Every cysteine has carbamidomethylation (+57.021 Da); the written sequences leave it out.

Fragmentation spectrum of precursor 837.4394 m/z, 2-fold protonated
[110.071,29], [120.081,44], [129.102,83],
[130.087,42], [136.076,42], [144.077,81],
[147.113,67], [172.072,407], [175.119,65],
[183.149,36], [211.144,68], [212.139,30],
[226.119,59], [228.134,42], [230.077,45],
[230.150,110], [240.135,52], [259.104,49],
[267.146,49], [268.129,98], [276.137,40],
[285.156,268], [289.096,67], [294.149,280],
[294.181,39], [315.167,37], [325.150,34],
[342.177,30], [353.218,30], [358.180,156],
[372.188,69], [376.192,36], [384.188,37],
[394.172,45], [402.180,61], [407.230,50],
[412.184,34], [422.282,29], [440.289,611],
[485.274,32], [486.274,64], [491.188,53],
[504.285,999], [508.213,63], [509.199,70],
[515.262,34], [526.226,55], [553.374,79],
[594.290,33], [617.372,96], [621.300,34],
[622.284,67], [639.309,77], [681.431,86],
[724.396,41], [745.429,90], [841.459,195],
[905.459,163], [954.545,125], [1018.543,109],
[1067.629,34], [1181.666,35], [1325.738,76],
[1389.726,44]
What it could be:
#1 NGLGSNLLCGALPLM[Oxidation]K (near certain)
Modifications: oxidation on M15
Elemental formula: C71H124N20O22S2
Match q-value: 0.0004
Observed mass: 1672.864 Da
Residues the ladder does not order: N1-G2, S5-L7, G10-A11
Fragment assignments:
[110.071,29] [none], [120.081,44] [none], [129.102,83] [y1-H2O+],
[130.087,42] [y1-NH3+], [136.076,42] [none], [144.077,81] [a2+],
[147.113,67] [y1+], [172.072,407] [b2+], [175.119,65] [none],
[183.149,36] [int LP-CO], [211.144,68] [int LP], [212.139,30] [none],
[226.119,59] [none], [228.134,42] [int NL], [230.077,45] [none],
[230.150,110] [y2-CH4SO+], [240.135,52] [none], [259.104,49] [int GSN],
[267.146,49] [b3-H2O+], [268.129,98] [b3-NH3+], [276.137,40] [y2-H2O+],
[285.156,268] [b3+], [289.096,67] [int CGA], [294.149,280] [y2+],
[294.181,39] [none], [315.167,37] [int SNL], [325.150,34] [b4-NH3+],
[342.177,30] [b4+], [353.218,30] [none], [358.180,156] [int PLM[Oxidation]],
[372.188,69] [int LGSN], [376.192,36] [none], [384.188,37] [none],
[394.172,45] [none], [402.180,61] [int LCGA], [407.230,50] [y3+],
[412.184,34] [b5-NH3+], [422.282,29] [none], [440.289,611] [y4-CH4SO+],
[485.274,32] [none], [486.274,64] [y4-H2O+], [491.188,53] [none],
[504.285,999] [y4+], [508.213,63] [none], [509.199,70] [none],
[515.262,34] [none], [526.226,55] [b6-NH3+], [553.374,79] [y5-CH4SO+],
[594.290,33] [none], [617.372,96] [y5+], [621.300,34] [none],
[622.284,67] [none], [639.309,77] [b7-NH3+], [681.431,86] [y7-CH4SO+],
[724.396,41] [none], [745.429,90] [y7+], [841.459,195] [y8-CH4SO+],
[905.459,163] [y8+], [954.545,125] [y9-CH4SO+], [1018.543,109] [y9+],
[1067.629,34] [y10-CH4SO+], [1181.666,35] [y11-CH4SO+], [1325.738,76] [none],
[1389.726,44] [y13+]

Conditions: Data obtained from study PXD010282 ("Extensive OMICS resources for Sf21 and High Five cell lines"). The study's record names Spodoptera frugiperda and Trichoplusia ni. Conditions of this sample: strain: Sf21; material: cells; extract: tryptic peptides, high pH reversed-phase prefractionated; method: MaxQuant Andromeda peak list, HCD FTMS. Enzymatic digestion was performed using trypsin. Fragment m/z values are singly charged equivalents where a charge could be assigned, and as recorded otherwise.